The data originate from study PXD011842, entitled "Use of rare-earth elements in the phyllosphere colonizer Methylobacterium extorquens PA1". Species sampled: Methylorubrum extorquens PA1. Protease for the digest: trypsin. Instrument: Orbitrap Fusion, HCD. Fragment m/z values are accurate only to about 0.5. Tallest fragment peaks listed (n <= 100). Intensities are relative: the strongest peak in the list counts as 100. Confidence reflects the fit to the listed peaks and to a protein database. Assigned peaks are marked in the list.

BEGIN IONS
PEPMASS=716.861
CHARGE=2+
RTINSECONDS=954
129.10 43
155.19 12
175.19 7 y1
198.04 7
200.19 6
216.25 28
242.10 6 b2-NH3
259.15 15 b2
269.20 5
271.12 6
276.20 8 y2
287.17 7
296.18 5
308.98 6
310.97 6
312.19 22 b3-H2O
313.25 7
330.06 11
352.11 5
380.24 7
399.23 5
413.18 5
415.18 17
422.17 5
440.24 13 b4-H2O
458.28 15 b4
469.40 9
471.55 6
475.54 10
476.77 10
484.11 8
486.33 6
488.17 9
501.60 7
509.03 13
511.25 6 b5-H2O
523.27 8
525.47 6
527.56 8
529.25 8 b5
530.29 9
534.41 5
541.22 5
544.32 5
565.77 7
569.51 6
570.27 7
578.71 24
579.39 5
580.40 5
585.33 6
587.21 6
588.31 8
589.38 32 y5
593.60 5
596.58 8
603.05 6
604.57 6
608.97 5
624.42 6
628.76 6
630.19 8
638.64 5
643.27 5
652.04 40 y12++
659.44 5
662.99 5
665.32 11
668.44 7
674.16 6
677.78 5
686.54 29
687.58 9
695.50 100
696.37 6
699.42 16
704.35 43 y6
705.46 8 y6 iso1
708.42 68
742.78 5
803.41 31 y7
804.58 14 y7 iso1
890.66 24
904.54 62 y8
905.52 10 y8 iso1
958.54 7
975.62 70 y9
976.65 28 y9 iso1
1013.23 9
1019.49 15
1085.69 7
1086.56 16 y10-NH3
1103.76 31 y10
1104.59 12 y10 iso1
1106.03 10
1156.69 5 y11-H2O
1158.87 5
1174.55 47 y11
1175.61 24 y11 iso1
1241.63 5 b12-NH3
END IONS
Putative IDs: {"(+43.01)-SKAQATVDNAQTR": "moderate, 75%", "SK(+43.01)AQATVDNAQTR": "very low, 10%"}
Protein's organism: Methylorubrum extorquens | Neutral mass: 1431.707 Da